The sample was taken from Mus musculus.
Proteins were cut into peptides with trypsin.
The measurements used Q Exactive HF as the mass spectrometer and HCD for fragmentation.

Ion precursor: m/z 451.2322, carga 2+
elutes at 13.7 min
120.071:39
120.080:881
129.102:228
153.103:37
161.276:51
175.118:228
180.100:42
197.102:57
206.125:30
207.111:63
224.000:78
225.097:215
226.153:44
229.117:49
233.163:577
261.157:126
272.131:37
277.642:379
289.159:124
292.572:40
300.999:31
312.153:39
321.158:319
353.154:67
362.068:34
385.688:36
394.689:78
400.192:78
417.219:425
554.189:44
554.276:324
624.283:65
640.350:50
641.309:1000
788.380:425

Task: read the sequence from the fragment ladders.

For the precursor at m/z 451.2322 in charge state 2+, the neutral mass is 900.450 Da.

Take water plus a proton (19.018) as the start and read the y series from the C-terminus:
y1 175.118: +156.100 = R
y2 289.159: +114.041 = N
y3 417.219: +128.060 = Q
y4 554.276: +137.057 = H
y5 641.309: +87.033 = S
y6 788.380: +147.071 = F
Intact peptide (MH+) less the final y ion: 113.08 = L/I

The peptide in the match is IFSHQNR, at 900.457 Da by calculation. Telling L from I takes more than these masses.

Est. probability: 0.99
Identified fragments: y1 +R (175.12), y2 +N (289.16), y3 +Q (417.22), y4 +H (554.28), y4^2+ (277.64), y5 +S (641.31), y5^2+ (321.16), y6 +F (788.38), y6^2+ (394.69), b2 +IF (261.16), y2-17 (272.13), y3-17 (400.19), y5-17 (624.28), y5-18^2+ (312.15), y6-18^2+ (385.69), a2 (233.16), internal SH-28 (197.10), internal SH (225.10), internal SHQ (353.15), imm. F (120.08)